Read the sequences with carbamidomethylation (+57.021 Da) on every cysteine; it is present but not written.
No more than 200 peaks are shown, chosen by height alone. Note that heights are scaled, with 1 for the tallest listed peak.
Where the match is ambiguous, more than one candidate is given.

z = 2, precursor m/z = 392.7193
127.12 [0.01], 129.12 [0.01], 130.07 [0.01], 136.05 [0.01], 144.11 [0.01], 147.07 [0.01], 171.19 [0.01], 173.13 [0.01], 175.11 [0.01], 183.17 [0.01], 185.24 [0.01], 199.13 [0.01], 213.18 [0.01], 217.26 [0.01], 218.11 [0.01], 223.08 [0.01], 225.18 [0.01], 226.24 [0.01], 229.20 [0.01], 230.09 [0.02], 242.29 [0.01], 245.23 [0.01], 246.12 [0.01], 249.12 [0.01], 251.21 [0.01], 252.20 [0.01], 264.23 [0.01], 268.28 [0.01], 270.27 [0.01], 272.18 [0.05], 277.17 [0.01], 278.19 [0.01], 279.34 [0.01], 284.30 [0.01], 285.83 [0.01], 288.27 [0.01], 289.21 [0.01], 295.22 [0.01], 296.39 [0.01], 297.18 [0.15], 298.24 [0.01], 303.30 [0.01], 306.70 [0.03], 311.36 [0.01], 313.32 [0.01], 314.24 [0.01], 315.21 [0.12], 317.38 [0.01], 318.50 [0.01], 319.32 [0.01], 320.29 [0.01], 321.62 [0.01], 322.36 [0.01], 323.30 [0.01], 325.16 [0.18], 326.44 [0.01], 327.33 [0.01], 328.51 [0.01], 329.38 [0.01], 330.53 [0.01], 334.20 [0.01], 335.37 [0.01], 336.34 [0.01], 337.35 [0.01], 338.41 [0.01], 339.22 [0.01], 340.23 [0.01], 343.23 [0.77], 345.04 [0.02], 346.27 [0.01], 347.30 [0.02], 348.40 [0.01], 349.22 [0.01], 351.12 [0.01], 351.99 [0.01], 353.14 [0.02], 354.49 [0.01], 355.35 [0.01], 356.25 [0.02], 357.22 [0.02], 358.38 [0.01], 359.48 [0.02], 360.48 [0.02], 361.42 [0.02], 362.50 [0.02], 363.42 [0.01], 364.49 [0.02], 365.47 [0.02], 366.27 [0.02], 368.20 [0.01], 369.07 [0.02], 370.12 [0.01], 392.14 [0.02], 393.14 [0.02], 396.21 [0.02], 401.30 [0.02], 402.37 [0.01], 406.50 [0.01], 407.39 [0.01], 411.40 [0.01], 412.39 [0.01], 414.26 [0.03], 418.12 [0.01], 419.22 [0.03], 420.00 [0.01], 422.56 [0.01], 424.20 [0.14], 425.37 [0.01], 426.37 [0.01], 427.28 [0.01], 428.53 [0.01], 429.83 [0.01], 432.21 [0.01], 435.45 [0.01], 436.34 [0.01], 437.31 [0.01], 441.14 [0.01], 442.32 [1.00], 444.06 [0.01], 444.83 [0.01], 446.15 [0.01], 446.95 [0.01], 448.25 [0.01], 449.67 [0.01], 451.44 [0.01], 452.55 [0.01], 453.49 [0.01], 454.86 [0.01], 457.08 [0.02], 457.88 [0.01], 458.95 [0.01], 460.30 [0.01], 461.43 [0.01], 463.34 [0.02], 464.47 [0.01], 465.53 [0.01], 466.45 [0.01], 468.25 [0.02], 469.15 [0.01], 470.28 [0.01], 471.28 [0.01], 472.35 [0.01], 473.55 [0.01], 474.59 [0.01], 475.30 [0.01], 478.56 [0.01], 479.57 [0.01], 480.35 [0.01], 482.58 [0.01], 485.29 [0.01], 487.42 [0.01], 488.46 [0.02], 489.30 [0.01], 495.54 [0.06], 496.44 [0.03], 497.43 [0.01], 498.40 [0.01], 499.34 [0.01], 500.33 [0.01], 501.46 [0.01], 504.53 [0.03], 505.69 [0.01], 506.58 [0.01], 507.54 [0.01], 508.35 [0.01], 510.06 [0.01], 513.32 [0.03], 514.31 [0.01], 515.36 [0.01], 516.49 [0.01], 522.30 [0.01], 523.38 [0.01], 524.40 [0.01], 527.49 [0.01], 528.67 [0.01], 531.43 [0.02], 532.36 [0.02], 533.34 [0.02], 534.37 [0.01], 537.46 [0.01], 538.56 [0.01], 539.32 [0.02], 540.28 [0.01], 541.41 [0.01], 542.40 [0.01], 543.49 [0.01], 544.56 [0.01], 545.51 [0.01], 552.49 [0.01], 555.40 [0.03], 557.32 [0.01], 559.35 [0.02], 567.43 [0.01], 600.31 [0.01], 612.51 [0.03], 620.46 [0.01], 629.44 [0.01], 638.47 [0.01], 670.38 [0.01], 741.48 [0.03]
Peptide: GDGLVAPR, probability 90%; alternatively ALADAAPR, probability 5%
The fragments do not clearly separate these candidates.
Calculated monoisotopic mass: 783.4239 Da
Residues the ladder does not order: G1-D2, V5-A6, P7-R8
Fragment annotation under the best match: 230.09: b3, 272.18: y2, 306.70: y6 2+, 315.21: a4, 325.16: b4-H2O, 343.23: y3 or b4, 414.26: a5, 424.20: b5-H2O, 425.37: b5-H2O isotope, 442.32: y4, 513.32: b6, 514.31: b6 isotope, 555.40: y5, 612.51: y6

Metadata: enzyme=trypsin. The spectra were recorded with CID fragmentation. The fragment scans are low resolution (about ±0.5 m/z).